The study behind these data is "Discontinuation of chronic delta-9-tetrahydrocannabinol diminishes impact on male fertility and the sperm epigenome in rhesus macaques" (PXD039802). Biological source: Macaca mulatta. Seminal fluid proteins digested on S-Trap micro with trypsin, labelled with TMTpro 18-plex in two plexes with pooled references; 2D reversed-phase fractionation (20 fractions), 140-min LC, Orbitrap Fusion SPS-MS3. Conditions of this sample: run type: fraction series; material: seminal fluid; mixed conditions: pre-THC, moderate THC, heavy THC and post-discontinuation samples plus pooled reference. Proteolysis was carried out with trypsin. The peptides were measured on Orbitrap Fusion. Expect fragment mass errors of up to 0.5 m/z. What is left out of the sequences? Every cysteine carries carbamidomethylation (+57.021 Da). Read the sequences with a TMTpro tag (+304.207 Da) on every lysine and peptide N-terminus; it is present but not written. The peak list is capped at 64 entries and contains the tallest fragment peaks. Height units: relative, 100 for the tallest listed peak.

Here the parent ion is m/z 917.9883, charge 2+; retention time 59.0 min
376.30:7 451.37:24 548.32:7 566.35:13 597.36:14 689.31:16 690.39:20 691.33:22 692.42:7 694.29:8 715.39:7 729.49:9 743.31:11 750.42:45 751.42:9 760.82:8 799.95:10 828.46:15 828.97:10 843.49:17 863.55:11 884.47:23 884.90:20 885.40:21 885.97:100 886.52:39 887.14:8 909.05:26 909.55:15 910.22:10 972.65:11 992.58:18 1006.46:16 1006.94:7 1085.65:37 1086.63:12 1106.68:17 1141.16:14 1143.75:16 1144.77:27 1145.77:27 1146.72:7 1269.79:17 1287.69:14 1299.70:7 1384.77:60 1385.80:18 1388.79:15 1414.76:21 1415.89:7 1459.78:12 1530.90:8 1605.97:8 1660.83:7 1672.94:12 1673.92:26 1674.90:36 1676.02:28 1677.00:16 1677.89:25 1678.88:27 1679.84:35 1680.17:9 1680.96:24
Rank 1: AATSDLENYDK (99%)
Modifications: only the fixed ones; Mass error: +0.8 ppm; Bonds covered: 9 of 10; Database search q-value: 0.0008; Measured neutral mass: 1833.962 Da
Assigned peaks: y1+ at 451.37, y2+ at 566.35, y3+ at 729.49, y4+ at 843.49, y5+ at 972.65, y6+ at 1085.65, y8+ at 1287.69, y9+ at 1388.79, y10+ at 1459.78, b1+ at 376.30, b5+ at 750.42, b6+ at 863.55, b7+ at 992.58, b8+ at 1106.68, b10+ at 1384.77, precursor-H2O++ at 909.05, b5+ iso1 at 751.42, y6+ iso1 at 1086.63, b10+ iso1 at 1385.80